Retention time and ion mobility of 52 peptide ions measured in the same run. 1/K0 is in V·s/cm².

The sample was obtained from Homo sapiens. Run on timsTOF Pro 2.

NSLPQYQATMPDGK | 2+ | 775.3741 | 53.5 min | 1.049
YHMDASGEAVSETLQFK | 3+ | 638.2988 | 63.6 min | 0.957
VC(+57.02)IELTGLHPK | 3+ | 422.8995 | 57.2 min | 0.774
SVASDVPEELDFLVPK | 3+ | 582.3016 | 93.1 min | 0.878
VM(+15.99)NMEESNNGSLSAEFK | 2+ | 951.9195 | 62.9 min | 1.131
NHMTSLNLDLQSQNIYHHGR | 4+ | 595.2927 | 54.8 min | 0.889
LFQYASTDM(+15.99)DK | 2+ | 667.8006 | 46.8 min | 1.005
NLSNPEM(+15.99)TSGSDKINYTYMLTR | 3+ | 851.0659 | 65.9 min | 0.992
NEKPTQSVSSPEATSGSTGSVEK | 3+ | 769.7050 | 32.1 min | 1.072
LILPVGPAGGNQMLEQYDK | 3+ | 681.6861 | 82.9 min | 0.880
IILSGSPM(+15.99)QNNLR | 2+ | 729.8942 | 51.6 min | 1.018
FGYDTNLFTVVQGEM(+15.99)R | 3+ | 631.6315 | 84.3 min | 0.913
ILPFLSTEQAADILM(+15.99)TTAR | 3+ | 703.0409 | 97.8 min | 0.976
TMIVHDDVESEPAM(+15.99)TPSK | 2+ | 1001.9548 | 44.8 min | 1.173
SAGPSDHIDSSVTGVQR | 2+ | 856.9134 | 40.1 min | 1.076
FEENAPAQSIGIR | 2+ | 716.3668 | 56.2 min | 1.019
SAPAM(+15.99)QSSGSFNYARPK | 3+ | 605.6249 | 34.8 min | 0.919
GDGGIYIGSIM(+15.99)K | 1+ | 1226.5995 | 57.0 min | 1.421
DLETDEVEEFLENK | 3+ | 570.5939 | 88.0 min | 0.847
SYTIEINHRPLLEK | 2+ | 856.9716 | 55.2 min | 1.139
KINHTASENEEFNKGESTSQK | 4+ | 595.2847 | 14.1 min | 0.877
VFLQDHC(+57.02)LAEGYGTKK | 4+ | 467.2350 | 48.4 min | 0.790
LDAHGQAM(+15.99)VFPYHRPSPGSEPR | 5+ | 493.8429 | 42.8 min | 0.862
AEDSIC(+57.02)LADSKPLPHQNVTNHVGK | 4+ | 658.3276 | 46.8 min | 0.976
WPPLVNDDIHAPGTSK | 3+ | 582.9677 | 66.6 min | 0.911
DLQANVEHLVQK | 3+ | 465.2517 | 60.9 min | 0.791
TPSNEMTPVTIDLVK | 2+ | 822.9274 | 73.4 min | 1.082
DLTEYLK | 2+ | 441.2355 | 64.0 min | 0.813
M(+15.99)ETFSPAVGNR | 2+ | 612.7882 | 41.8 min | 0.911
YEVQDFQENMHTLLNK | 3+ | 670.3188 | 73.2 min | 0.938
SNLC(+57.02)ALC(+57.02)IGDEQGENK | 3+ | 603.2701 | 57.8 min | 0.883
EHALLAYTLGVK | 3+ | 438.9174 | 63.1 min | 0.780
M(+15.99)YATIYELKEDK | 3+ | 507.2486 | 51.0 min | 0.852
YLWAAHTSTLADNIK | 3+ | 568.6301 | 62.9 min | 0.896
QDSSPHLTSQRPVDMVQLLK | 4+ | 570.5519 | 67.6 min | 0.930
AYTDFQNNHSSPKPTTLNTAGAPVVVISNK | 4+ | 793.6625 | 61.6 min | 1.103
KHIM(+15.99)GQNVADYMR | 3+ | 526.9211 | 35.2 min | 0.846
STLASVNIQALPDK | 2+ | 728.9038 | 66.0 min | 1.032
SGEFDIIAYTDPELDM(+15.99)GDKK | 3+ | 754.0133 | 80.1 min | 0.969
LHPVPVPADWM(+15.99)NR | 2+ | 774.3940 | 58.1 min | 1.033
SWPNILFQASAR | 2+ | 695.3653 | 82.2 min | 0.974
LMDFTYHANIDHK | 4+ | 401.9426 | 53.4 min | 0.759
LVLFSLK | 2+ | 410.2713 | 74.6 min | 0.798
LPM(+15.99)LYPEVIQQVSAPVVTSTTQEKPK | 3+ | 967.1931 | 84.8 min | 1.186
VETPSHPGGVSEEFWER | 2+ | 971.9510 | 58.9 min | 1.148
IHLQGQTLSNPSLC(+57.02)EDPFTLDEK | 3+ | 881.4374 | 76.4 min | 1.027
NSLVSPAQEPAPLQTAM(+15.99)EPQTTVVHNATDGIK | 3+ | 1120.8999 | 70.4 min | 1.119
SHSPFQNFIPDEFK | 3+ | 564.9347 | 76.6 min | 0.820
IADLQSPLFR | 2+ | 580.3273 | 70.2 min | 0.907
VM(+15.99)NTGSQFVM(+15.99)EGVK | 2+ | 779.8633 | 45.5 min | 1.053
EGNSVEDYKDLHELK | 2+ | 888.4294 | 45.1 min | 1.172
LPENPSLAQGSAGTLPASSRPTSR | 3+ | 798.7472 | 53.5 min | 1.111